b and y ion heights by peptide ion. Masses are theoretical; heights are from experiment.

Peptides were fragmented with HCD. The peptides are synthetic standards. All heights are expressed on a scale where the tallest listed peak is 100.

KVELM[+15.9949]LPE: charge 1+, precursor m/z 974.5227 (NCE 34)
148.060;2.7 = y1
228.171;5.9 = b2
245.113;73.6 = y2
357.213;25.6 = b3
358.197;19.8 = y3
470.297;39.3 = b4
505.233;3.7 = y4
617.333;56.9 = b5
730.417;100.0 = b6
827.470;7.8 = b7

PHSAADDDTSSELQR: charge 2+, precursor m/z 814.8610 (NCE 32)
175.119;7.4 = y1
235.119;100.0 = b2
303.178;1.8 = y2
322.151;6.5 = b3
393.188;3.2 = b4
416.262;6.2 = y3
464.225;4.5 = b5
545.304;1.9 = y4
579.252;4.4 = b6
632.336;2.7 = y5
694.279;2.7 = b7
719.368;4.5 = y6
766.335;38.3 = y14^2+
809.306;2.0 = b8
820.416;19.3 = y7
910.354;0.6 = b9
935.443;15.6 = y8
1050.470;18.1 = y9
1165.497;16.9 = y10
1213.460;1.3 = b12
1236.534;21.6 = y11
1307.571;25.8 = y12
1326.544;0.6 = b13
1394.603;78.0 = y13
1531.662;1.9 = y14

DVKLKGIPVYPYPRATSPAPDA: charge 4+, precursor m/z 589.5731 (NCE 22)
205.082;1.8 = y2
215.103;1.3 = b2
302.135;61.2 = y3
470.225;0.6 = y5
475.805;1.7 = b9^2+
557.337;12.8 = b10^2+
605.863;1.0 = b11^2+
621.809;0.5 = y12^2+
629.356;9.7 = b17^3+
661.707;2.4 = b18^3+
685.386;100.0 = b19^3+
687.395;2.1 = b12^2+
754.482;1.5 = b7
756.079;8.1 = b21^3+
943.530;6.6 = b17^2+
950.603;1.7 = b9
1027.575;2.7 = b19^2+
1113.667;2.2 = b10

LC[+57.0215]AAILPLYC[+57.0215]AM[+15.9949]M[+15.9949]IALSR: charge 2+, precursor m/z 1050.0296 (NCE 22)
175.119;2.2 = y1
262.151;6.2 = y2
274.122;2.3 = b2
345.159;3.4 = b3
375.235;4.7 = y3
416.196;16.8 = b4
446.272;4.6 = y4
529.280;42.0 = b5
642.364;48.5 = b6
706.392;0.9 = y6
729.351;9.6 = y12^2+
739.417;1.2 = b7
785.893;10.2 = y13^2+
852.501;3.5 = b8
853.427;0.9 = y7
877.954;0.7 = y15^2+
913.472;2.7 = y16^2+
924.464;2.2 = y8
1015.565;4.1 = b9
1084.495;8.5 = y9
1247.558;7.6 = y10
1360.642;0.8 = y11
1393.668;10.6 = b12
1457.695;100.0 = y12
1570.779;23.4 = y13
1653.787;2.8 = b14
1683.863;4.3 = y14
1724.824;2.5 = b15
1754.900;0.8 = y15
1825.937;0.9 = y16
1837.908;3.1 = b16

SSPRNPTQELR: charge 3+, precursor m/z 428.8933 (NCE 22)
175.071;14.9 = b2
175.119;0.8 = y1
214.616;0.1 = b4^2+
271.638;0.2 = b5^2+
273.156;0.7 = y4^2+
288.203;2.8 = y2
320.164;0.6 = b6^2+
370.688;3.1 = b7^2+
372.206;3.4 = y6^2+
417.246;3.0 = y3
429.227;70.6 = y7^2+
434.717;0.5 = b8^2+
499.239;0.4 = b9^2+
507.278;1.3 = y8^2+
542.268;3.5 = b5
545.304;19.0 = y4
555.804;100.0 = y9^2+
599.320;2.5 = y10^2+
646.352;1.0 = y5
740.369;0.6 = b7
743.405;0.2 = y6
857.448;0.2 = y7
868.427;0.1 = b8

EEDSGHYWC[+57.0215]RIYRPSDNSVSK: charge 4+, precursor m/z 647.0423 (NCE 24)
147.113;18.0 = y1
234.145;12.4 = y2
259.092;14.4 = b2
589.958;15.0 = y14^3+
644.312;22.6 = y15^3+
689.999;8.3 = y16^3+
709.006;25.0 = y17^3+
738.017;31.1 = y18^3+
751.652;7.3 = b18^3+
776.359;100.0 = y19^3+
784.675;5.1 = b19^3+
813.685;16.4 = b20^3+
819.373;12.6 = y20^3+

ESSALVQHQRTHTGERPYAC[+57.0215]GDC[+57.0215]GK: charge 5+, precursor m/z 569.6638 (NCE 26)
147.113;12.4 = y1
204.134;12.9 = y2
217.082;43.4 = b2
240.100;30.4 = y4^2+
364.165;100.0 = y3
490.875;46.0 = y13^3+
536.213;55.9 = y5
622.277;15.9 = y16^3+
664.964;44.8 = y17^3+
685.285;66.6 = y12^2+
710.650;97.7 = y18^3+
735.809;41.0 = y13^2+
753.336;69.9 = y19^3+
786.359;40.2 = y20^3+
824.054;22.4 = y21^3+

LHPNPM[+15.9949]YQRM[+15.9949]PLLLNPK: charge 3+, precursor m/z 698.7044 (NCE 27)
147.113;5.8 = y1
244.166;11.9 = y2
251.150;60.5 = b2
358.208;3.4 = y3
462.246;2.0 = b4
699.326;3.9 = b11^2+
794.513;1.5 = y7
812.410;1.2 = b13^2+
816.934;8.2 = y13^2+
873.955;3.2 = y14^2+
922.482;100.0 = y15^2+
925.974;2.5 = b15^2+

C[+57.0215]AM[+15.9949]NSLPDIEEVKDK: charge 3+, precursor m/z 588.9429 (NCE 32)
147.113;8.6 = y1
232.075;15.2 = b2
262.140;14.1 = y2
374.198;12.2 = y6^2+
379.110;16.0 = b3
390.235;19.5 = y3
430.740;11.4 = y7^2+
488.253;1.9 = y8^2+
489.303;20.4 = y4
493.153;12.7 = b4
536.780;100.0 = y9^2+
580.185;54.8 = b5
593.322;5.7 = y10^2+
618.346;25.5 = y5
636.838;2.1 = y11^2+
693.269;16.7 = b6
693.859;3.9 = y12^2+
747.388;44.1 = y6
767.377;6.2 = y13^2+
802.895;1.2 = y14^2+
860.472;28.7 = y7
905.349;7.1 = b8
975.499;27.5 = y8
1072.552;94.5 = y9
1185.636;3.1 = y10
1272.668;1.6 = y11